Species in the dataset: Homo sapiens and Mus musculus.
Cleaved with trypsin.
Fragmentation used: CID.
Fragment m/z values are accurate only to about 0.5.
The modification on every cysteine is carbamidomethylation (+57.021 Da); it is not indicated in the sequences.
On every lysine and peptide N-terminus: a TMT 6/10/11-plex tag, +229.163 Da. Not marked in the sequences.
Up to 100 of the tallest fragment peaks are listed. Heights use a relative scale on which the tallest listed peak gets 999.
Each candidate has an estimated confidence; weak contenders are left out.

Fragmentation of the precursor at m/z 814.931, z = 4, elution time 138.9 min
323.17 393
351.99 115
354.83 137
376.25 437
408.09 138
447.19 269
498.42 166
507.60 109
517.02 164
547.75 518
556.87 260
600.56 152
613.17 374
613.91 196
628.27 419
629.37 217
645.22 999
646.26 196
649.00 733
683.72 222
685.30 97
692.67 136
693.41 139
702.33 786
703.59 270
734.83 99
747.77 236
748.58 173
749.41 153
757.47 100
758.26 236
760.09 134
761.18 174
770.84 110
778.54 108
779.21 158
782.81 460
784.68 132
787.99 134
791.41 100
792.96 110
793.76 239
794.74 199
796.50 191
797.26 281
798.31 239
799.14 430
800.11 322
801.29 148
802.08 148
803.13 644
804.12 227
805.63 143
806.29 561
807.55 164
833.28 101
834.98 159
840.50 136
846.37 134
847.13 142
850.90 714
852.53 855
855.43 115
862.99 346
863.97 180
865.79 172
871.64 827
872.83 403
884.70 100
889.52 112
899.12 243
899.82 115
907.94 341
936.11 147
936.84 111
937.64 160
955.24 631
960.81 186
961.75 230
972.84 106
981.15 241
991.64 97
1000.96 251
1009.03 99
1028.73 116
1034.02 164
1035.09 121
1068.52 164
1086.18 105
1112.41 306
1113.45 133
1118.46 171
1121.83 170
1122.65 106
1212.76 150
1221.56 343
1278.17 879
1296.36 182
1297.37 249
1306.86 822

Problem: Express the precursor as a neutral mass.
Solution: 3255.695 Da, obtained as 4 × (m/z − 1.00728).

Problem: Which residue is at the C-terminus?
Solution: K = lysine.

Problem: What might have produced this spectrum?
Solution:
1) SAEPLANTVLASETEEEGNAQALGPTAK (almost certain, 99%)

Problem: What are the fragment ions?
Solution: 376.25 [y1], 447.19 [y2], 645.22 [y4], 323.17 [y4²⁺], 702.33 [y5], 937.64 [y16²⁺], 981.15 [y17²⁺], 517.02 [b3], 1112.41 [b9], 807.55 [b14²⁺], 871.64 [b15²⁺], 1000.96 [b17²⁺], 1221.56 [b22²⁺], 1278.17 [b23²⁺], 1306.86 [b24²⁺], 685.30 [y5-NH3], 1068.52 [y9-NH3], 862.99 [b15-H2O²⁺], 646.26 [y4 M+1], 1113.45 [b9 M+1]

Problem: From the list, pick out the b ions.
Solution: b3, b9, b14, b15, b17, b22, b23 and b24.

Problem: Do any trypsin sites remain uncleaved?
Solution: Zero.